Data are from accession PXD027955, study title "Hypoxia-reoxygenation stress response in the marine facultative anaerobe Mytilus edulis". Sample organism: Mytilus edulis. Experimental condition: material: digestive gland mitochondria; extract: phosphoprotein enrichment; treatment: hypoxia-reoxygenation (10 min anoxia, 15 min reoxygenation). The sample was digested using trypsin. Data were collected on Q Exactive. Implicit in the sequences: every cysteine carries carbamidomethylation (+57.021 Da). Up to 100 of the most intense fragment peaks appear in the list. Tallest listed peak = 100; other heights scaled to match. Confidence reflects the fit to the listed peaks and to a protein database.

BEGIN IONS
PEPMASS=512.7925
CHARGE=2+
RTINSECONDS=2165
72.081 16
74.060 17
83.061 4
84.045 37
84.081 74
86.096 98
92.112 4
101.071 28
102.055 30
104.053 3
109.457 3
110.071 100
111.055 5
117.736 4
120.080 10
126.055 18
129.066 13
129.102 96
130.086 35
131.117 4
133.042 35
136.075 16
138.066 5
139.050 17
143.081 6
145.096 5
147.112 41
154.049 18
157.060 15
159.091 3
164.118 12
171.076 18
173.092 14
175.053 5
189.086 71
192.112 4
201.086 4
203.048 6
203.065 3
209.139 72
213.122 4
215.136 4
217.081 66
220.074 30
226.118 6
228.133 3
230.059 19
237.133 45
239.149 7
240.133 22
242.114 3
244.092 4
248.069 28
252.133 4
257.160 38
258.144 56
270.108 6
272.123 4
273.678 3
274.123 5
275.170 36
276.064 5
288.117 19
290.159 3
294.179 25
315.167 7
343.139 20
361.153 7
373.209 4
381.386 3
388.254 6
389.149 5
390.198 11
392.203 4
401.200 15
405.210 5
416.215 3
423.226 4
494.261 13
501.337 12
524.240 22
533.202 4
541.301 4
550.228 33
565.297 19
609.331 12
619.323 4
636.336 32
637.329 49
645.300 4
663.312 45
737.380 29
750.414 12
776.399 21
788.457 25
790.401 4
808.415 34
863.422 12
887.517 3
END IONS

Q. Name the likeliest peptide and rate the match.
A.
1) HVATDLIQK - 0.99

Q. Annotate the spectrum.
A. 110.071 = imm(H); 86.096 = imm(L/I); 129.102 = y1-H2O; 84.081 = imm(K-NH3); 209.139 = a2; 258.144 = y2-NH3; 637.329 = b6; 237.133 = b2; 147.112 = y1; 257.160 = y2-H2O; 84.045 = imm(Q-NH3); 275.170 = y2; 130.086 = y1-NH3; 101.071 = imm(Q); 524.240 = b5; 74.060 = imm(T); 72.081 = imm(V); 401.200 = internal ATDL; 609.331 = a6; 750.414 = b7; 501.337 = y4; 388.254 = y3; 619.323 = b6-H2O; 290.159 = b3-H2O; 887.517 = y8
Probably co-isolated: SEATAAAEFK/2 at m/z 512.75, with 217.081 = b2; 288.117 = b3; 294.179 = y2; 423.226 = y3; 494.261 = y4; 565.297 = y5; 636.336 = y6; 737.380 = y7; 808.415 = y8